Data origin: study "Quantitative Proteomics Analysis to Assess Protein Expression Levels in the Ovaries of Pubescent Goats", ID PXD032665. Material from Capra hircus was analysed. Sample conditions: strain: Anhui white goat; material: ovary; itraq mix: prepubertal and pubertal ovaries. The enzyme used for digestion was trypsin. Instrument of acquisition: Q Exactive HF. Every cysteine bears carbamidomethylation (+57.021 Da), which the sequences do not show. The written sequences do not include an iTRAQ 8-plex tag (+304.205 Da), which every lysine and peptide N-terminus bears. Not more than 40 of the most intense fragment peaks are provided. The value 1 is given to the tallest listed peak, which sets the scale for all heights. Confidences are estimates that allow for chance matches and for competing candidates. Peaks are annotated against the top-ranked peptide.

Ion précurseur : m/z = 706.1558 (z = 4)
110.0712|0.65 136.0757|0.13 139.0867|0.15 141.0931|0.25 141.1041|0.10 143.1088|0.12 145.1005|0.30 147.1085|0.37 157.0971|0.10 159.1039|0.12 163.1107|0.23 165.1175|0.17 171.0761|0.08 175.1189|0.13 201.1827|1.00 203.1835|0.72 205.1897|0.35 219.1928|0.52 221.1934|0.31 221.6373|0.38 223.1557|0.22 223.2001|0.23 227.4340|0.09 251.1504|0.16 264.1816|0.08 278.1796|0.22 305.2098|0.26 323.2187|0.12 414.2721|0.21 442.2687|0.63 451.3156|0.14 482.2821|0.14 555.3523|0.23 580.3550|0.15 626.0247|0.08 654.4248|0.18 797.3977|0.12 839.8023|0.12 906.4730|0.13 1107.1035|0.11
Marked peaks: 451.3156 is y1, 580.3550 is y2, 626.0247 is y8+++, 442.2687 is b1, 221.6373 is b1++, 555.3523 is b2, 278.1796 is b2++, 654.4248 is b3, 414.2721 is a1, 110.0712 is immonium H, 136.0757 is immonium Y, 305.2098 is whole tag
Sequence: HLVYESDKNKDEK, very strong, 99%
PTMs: only the fixed ones
Monoisotopic mass: 2820.6056 Da
Precursor mass error: -4.1 ppm
Matched intensity: 33%
Backbone bonds with an ion: 6 of 12
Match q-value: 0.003
Measured neutral mass: 2820.594 Da